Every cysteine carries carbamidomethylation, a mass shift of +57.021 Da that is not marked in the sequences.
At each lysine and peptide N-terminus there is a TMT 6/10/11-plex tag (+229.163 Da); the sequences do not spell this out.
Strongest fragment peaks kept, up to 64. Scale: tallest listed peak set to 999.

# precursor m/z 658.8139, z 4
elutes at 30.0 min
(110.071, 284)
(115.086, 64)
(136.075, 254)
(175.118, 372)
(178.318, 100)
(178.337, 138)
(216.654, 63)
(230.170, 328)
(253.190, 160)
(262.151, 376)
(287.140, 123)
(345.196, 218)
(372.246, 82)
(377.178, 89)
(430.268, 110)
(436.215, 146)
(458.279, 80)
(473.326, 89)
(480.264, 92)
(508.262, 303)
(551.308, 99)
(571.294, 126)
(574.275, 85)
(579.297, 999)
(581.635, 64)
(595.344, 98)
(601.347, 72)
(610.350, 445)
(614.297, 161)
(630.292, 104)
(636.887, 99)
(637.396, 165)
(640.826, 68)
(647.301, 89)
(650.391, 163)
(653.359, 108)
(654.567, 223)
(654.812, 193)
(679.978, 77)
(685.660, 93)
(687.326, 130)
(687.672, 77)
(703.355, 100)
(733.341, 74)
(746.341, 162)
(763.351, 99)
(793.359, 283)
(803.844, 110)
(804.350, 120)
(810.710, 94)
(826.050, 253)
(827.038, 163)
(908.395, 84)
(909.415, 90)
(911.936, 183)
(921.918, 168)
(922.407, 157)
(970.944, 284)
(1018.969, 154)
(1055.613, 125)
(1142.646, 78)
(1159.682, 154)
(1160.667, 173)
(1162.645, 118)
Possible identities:
  DYAPPPRDYTYRDYGHSSSR - 99%
Molecular formula: C113[13C]4H167N32[15N]O37
Theoretical neutral mass: 2631.2305 Da
Explained intensity: 52%
Bonds covered: 13 of 19
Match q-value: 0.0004
Precursor neutral mass: 2631.226 Da
Order not shown by the fragments: P4-R7, Y9-T10, Y11-R12
Labelled peaks:
(110.071, 284) H immonium
(115.086, 64) ?
(136.075, 254) Y immonium
(175.118, 372) y1
(178.318, 100) ?
(178.337, 138) ?
(216.654, 63) ?
(230.170, 328) intact tag
(253.190, 160) ?
(262.151, 376) y2
(287.140, 123) y5 2+
(345.196, 218) b1
(372.246, 82) ?
(377.178, 89) ?
(430.268, 110) ?
(436.215, 146) y4
(458.279, 80) ?
(473.326, 89) ?
(480.264, 92) a2
(508.262, 303) b2
(551.308, 99) a3
(571.294, 126) b8 2+
(574.275, 85) ?
(579.297, 999) b3
(581.635, 64) ?
(595.344, 98) ?
(601.347, 72) ?
(610.350, 445) ?
(614.297, 161) ?
(630.292, 104) y6
(636.887, 99) ?
(637.396, 165) ?
(640.826, 68) ?
(647.301, 89) ?
(650.391, 163) ?
(653.359, 108) ?
(654.567, 223) ?
(654.812, 193) ?
(679.978, 77) ?
(685.660, 93) ?
(687.326, 130) b15 3+
(687.672, 77) ?
(703.355, 100) b10 2+
(733.341, 74) ?
(746.341, 162) y12 2+
(763.351, 99) y19 3+
(793.359, 283) y7
(803.844, 110) y13 2+
(804.350, 120) y13 2+ iso1
(810.710, 94) ?
(826.050, 253) ?
(827.038, 163) ?
(908.395, 84) y8
(909.415, 90) ?
(911.936, 183) b13-NH3 2+
(921.918, 168) y15-NH3 2+
(922.407, 157) ?
(970.944, 284) ?
(1018.969, 154) y17-NH3 2+
(1055.613, 125) ?
(1142.646, 78) ?
(1159.682, 154) ?
(1160.667, 173) ?
(1162.645, 118) ?

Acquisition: organism=Homo sapiens. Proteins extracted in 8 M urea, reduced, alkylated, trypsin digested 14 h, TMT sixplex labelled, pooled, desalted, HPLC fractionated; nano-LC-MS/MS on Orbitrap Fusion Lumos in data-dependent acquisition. Conditions of this sample: material: cultured cells. The peptides come from proteins digested with trypsin. Mass spectrometer Orbitrap Fusion Lumos, fragmentation HCD.